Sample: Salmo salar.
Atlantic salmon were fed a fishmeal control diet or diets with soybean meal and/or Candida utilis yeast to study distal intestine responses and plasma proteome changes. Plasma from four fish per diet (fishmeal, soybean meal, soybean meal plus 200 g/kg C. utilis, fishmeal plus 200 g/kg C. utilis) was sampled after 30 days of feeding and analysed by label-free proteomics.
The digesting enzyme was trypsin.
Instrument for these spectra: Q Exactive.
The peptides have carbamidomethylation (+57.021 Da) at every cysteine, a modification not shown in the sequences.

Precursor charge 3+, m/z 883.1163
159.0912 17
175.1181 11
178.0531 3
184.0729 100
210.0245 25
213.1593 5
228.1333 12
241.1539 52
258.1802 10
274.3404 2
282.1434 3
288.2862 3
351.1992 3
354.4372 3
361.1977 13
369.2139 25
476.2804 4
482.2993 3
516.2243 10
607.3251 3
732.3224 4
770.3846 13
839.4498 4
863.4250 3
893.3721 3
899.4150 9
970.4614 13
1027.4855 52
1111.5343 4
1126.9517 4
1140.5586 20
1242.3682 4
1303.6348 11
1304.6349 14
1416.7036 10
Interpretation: [+27.9949]-LVQLPTTTDSFLYLGAEYMSTIR (confidence 0.70)
Precursor neutral mass: 2646.327 Da
Peak assignments: {"241.1539": "b2", "1027.4855": "y9", "369.2139": "b3", "1140.5586": "y10", "1304.6349": "y11 isotope", "770.3846": "y6", "970.4614": "y8", "228.1333": "internal VQ", "1303.6348": "y11", "175.1181": "y1", "1416.7036": "y12", "899.4150": "y7", "213.1593": "a2", "476.2804": "y4", "482.2993": "b4", "351.1992": "b3-H2O", "607.3251": "y5"}